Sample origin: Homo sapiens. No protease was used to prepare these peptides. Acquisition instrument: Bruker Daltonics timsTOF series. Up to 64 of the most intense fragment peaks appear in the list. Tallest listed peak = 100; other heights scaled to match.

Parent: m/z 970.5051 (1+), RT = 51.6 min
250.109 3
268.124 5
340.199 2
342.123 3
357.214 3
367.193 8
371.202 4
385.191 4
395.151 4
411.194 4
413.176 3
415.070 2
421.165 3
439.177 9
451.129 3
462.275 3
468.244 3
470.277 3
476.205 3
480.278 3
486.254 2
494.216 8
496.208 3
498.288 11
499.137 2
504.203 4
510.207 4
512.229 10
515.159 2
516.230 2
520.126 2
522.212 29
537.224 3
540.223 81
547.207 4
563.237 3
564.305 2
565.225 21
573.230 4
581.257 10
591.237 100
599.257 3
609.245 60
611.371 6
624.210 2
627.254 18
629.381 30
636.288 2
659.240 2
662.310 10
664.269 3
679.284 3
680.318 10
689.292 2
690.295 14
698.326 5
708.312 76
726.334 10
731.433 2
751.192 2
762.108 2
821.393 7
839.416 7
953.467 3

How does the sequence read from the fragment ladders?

In neutral form, the 1+ precursor at m/z 970.5051 has a mass of 969.498 Da.

From the N-terminus, the b series, with one proton (1.007) as its origin:
b(n) 342.123: +341.116 = an unresolved gap
b(n) 439.177: +97.054 = P
b(n) 540.223: +101.046 = T
b(n) 627.254: +87.031 = S
b(n) 726.334: +99.080 = V
b(n) 839.416: +113.082 = L/I
Going from the last b ion to the whole peptide (MH+ minus water): 113.08 = L/I

Sequence with mass gaps: [341.116]PTSVLL. L is written for L/I.

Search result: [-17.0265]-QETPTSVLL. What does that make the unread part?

- [-17.0265]-QET: calculated 341.122, observed 341.116
Its calculated mass is 969.502 Da, and the precursor gives 969.498.

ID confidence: secure, 99%
Labelled peaks: 540.223: b5, 708.312: b7-H2O, 609.245: b6-H2O, 629.381: y6, 522.212: b5-H2O, 627.254: b6, 498.288: internal PTSVL, 512.229: a5, 726.334: b7, 439.177: b4, 821.393: b8-H2O, 839.416: b8, 611.371: y6-H2O, 698.326: a7, 599.257: a6, 342.123: b3, 421.165: b4-H2O, 953.467: prec-NH3